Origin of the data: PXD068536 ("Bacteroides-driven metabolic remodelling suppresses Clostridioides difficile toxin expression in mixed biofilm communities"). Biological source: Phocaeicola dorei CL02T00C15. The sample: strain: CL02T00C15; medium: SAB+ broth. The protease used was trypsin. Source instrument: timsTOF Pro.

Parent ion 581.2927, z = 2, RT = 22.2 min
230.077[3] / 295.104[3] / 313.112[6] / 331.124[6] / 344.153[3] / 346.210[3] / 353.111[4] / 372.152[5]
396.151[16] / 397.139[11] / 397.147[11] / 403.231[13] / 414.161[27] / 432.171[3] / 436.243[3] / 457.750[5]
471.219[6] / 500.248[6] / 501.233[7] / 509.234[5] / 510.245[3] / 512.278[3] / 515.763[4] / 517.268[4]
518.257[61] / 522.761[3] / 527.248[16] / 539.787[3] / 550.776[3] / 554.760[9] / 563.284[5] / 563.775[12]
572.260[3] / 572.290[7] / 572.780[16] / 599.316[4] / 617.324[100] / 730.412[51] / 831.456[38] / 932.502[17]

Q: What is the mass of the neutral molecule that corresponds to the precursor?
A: 1160.571 Da, the result of (m/z minus 1.00728) times 2.

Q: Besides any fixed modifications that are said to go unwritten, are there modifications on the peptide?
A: Yep: deamidation on N7.

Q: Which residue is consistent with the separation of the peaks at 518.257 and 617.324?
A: The residue mass of valine (V) is 99.068, which matches the gap of 99.067.

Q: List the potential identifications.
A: DNTTIVN[+0.9840]GAGAK
Confidence: very strong, 99%

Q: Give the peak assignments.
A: 230.077 = b2, 313.112 = b3-H2O, 331.124 = b3, 346.210 = y4, 403.231 = y5, 414.161 = b4-H2O, 432.171 = b4, 457.750 = y10-H2O²⁺, 501.233 = y6-NH3, 518.257 = y6, 527.248 = b5-H2O, 572.290 = precursor-H2O²⁺, 572.780 = precursor-NH3²⁺, 617.324 = y7, 730.412 = y8, 831.456 = y9, 932.502 = y10

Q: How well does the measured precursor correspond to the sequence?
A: The m/z calculates to 581.2909, so the error is +3.0 ppm.

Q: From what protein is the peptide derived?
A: Chaperonin GroEL (groL, A0AA95HUB2), residues 328 to 339.

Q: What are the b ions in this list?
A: b2, b3 and b4.